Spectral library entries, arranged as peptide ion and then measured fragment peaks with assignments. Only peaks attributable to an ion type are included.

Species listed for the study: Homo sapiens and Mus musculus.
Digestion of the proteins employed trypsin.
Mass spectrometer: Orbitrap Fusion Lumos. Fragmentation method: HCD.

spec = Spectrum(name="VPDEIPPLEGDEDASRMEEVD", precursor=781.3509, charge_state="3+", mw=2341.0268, data=[
    (554.282,100,"b5"),
    (1055.468,80,"b19 2+"),
    (441.198,62,"b4"),
    (342.130,60,"internal PDE"),
    (526.287,49,"a5"),
    (455.214,45,"internal PDEI"),
    (233.113,30,"y2"),
    (609.288,23,"internal PPLEGD"),
    (651.335,22,"b6"),
    (990.946,22,"b18 2+"),
    (437.240,20,"internal EIPP"),
    (134.045,18,"y1"),
    (936.408,15,"y8"),
    (1051.436,15,"y9"),
    (861.473,14,"b8"),
    (865.372,13,"y7"),
    (312.155,11,"b3"),
    (860.902,11,"b16 2+"),
    (926.423,11,"b17 2+"),
    (990.514,11,"b9"),
    (102.055,11,"imm(E)"),
    (308.197,10,"internal IPP"),
    (413.203,10,"a4"),
    (197.128,9,"b2"),
    (169.133,8,"a2"),
    (358.161,8,"internal DEI"),
    (340.187,8,"internal EIP"),
    (423.188,6,"b4-H2O"),
    (390.133,6,"internal MEE"),
    (894.882,6,"y16 2+"),
    (918.400,6,"y8-H2O"),
    (778.341,6,"y6"),
    (344.145,6,"y3-H2O"),
    (1352.527,5,"y12")
])
Confidence: confident, 98%

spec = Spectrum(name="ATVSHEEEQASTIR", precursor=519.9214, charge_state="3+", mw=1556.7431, data=[
    (547.320,100,"y5"),
    (476.283,93,"y4"),
    (693.337,46,"y12 2+"),
    (145.097,30,"a2"),
    (225.098,28,"internal SH"),
    (173.092,27,"b2"),
    (675.379,26,"y6"),
    (643.803,26,"y11 2+"),
    (175.119,26,"y1"),
    (883.379,23,"b8"),
    (389.251,23,"y3"),
    (684.825,22,"y12-NH3 2+"),
    (110.071,22,"imm(H)"),
    (1062.506,22,"y9"),
    (600.286,20,"y10 2+"),
    (754.336,19,"b7"),
    (658.353,16,"y6-NH3"),
    (354.141,16,"internal SHE"),
    (933.464,16,"y8"),
    (743.861,15,"y13 2+"),
    (804.421,14,"y7"),
    (635.292,12,"y11-NH3 2+"),
    (506.223,12,"b9 2+"),
    (271.176,11,"y2-NH3"),
    (288.203,10,"y2"),
    (684.331,10,"y12-H2O 2+"),
    (267.109,10,"internal HE"),
    (1011.438,10,"b9"),
    (254.150,9,"b3-H2O"),
    (634.797,9,"y11-H2O 2+"),
    (625.294,8,"b6"),
    (329.188,8,"y6-H2O 2+"),
    (916.438,8,"y8-NH3"),
    (155.081,8,"b2-H2O"),
    (1045.484,8,"y9-NH3"),
    (483.183,8,"internal SHEE"),
    (513.919,7,"p-H2O 3+"),
    (101.071,7,"imm(Q)"),
    (442.194,7,"b8 2+"),
    (306.156,7,"internal VSH-H2O"),
    (735.351,7,"y13-NH3 2+"),
    (591.775,7,"y10-NH3 2+"),
    (453.209,7,"internal VSHE"),
    (865.370,7,"b8-H2O"),
    (197.103,6,"internal SH-CO"),
    (497.217,6,"b9-H2O 2+"),
    (1044.495,6,"y9-H2O"),
    (324.167,5,"internal VSH"),
    (240.098,5,"internal EQ-H2O"),
    (158.092,5,"y1-NH3"),
    (433.188,5,"b8-H2O 2+"),
    (529.309,5,"y5-H2O"),
    (459.256,4,"y4-NH3"),
    (496.249,4,"b5"),
    (736.327,4,"b7-H2O"),
    (207.088,4,"internal SH-H2O"),
    (591.282,4,"y10-H2O 2+"),
    (478.241,4,"b5-H2O"),
    (425.214,4,"internal TVSH"),
    (258.108,4,"internal EQ"),
    (102.055,4,"imm(E)"),
    (249.098,4,"internal HE-H2O"),
    (726.342,4,"a7"),
    (915.451,3,"y8-H2O")
])
Confidence: confident, 99%